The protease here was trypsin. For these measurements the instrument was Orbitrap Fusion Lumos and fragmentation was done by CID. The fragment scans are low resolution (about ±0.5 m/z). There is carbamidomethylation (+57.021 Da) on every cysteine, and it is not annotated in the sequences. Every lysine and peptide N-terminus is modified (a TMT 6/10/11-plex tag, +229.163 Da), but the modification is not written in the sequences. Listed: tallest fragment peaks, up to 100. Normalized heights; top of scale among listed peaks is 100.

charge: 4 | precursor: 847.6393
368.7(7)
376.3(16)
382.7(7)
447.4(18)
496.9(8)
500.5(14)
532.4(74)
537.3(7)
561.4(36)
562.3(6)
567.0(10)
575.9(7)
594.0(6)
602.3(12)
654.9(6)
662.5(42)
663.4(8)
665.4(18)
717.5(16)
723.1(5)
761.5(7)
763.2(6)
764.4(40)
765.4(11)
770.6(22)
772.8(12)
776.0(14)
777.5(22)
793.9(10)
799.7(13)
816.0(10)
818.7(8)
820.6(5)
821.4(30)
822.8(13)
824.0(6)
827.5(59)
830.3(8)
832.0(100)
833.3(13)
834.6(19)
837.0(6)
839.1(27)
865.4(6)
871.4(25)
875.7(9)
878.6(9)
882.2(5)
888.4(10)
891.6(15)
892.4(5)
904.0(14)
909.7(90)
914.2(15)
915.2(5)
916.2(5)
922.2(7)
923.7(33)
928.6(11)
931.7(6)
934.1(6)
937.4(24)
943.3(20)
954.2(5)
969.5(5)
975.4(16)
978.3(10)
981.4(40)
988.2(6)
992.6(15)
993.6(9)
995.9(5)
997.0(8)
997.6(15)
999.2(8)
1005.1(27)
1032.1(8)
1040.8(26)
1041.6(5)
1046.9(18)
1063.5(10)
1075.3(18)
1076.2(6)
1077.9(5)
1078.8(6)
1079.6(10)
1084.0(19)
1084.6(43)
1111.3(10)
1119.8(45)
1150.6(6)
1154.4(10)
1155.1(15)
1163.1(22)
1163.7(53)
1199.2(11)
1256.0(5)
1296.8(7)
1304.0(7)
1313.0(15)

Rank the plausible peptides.
CM[Oxidation]QVGGNASASSFFHQHGCSTNDTNAK
Certainty: 0.99
Competing matches: none close

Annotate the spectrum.
376.3 -> y1; 447.4 -> y2; 532.4 -> b8^2; 537.3 -> b2; 561.4 -> y3; 562.3 -> y3 iso1; 662.5 -> y4; 663.4 -> y4 iso1; 665.4 -> b3; 764.4 -> b4; 765.4 -> b4 iso1; 777.5 -> y5; 799.7 -> y20^3 or b20^3; 821.4 -> b5; 878.6 -> b6; 891.6 -> y6; 892.4 -> y6 iso1; 909.7 -> b23^3; 914.2 -> b15^2; 923.7 -> y14^2; 978.3 -> b16^2; 981.4 -> b25^3; 992.6 -> y7; 993.6 -> y7 iso1; 997.0 -> y15^2; 1040.8 -> y16^2; 1063.5 -> b8; 1075.3 -> b18^2 or y17-18^2; 1079.6 -> y8; 1084.0 -> y17^2; 1119.8 -> y18^2; 1150.6 -> b9; 1155.1 -> b19^2; 1163.1 -> y19^2; 1296.8 -> y10; 1313.0 -> y23^2

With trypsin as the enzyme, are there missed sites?
No, none.

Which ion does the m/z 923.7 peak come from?
Peak m/z 923.7 -> y14^2: the last 14 residues (FHQHGCSTNDTNAK), charge 2+.

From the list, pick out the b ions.
b2, b3, b4, b5, b6, b8, b9, b15, b16, b19, b23 and b25.